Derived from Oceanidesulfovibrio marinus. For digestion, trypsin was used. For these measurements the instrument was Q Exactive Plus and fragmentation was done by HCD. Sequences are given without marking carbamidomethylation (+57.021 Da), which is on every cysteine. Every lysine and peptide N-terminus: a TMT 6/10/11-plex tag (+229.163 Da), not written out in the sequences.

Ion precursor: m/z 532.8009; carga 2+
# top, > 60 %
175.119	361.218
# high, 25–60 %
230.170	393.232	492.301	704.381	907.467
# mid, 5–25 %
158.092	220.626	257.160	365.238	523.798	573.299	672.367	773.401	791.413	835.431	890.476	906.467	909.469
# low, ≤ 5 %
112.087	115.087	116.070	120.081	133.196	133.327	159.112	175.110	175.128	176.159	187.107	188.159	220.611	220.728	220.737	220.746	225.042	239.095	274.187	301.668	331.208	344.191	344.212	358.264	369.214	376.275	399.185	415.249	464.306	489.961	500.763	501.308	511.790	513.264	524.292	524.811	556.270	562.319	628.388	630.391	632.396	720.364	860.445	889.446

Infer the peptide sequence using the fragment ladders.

The precursor sits at m/z 532.8009 with charge 2+, so the neutral mass is 1063.587 Da.

Series: y; read from: C-terminus; start: water plus a proton (19.018):
y1 175.119: +156.101 = R
y2 274.187: +99.068 = V
y3 361.218: +87.031 = S
y5 573.299: +212.081 = a gap that may be D + P (this step gives no order)
y6 672.367: +99.068 = V
Gap from the last y ion to MH+: 392.23 = Y with the terminal +229.16

The b ladder begins at 1.007 (a proton) and is read from the N-terminus:
b1 393.232: +392.225 = Y with the terminal +229.16
b2 492.301: +99.069 = V
b4 704.381: +212.080 = a gap that may be D + P (this step gives no order)
b5 791.413: +87.032 = S
b6 890.476: +99.063 = V
MH+ - H2O - last b ion: 156.11 = R

Reading, N- to C-terminus: YV{212.080}SVR (unresolved stretches are given as masses).

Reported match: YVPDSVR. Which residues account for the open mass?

- PD: calculated 212.080, observed 212.080
Total: 1063.586 Da calculated, 1063.587 Da from the precursor.

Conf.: very high
Marked peaks:
- imm(R-NH3), 112.087
- y(1)-NH3, 158.092
- internal SV-CO, 159.112
- y(1), 175.119
- internal SV, 187.107
- whole tag, 230.170
- y(2)-NH3, 257.160
- y(2), 274.187
- y(3)-NH3, 344.191
- y(3), 361.218
- a(1), 365.238
- b(1), 393.232
- internal VPDS, 399.185
- a(2), 464.306
- b(2), 492.301
- prec-H2O^2+, 523.798
- prec-NH3^2+, 524.292
- y(5)-NH3, 556.270
- y(5), 573.299
- y(6), 672.367
- b(4), 704.381
- b(5)-H2O, 773.401
- b(5), 791.413
- b(6), 890.476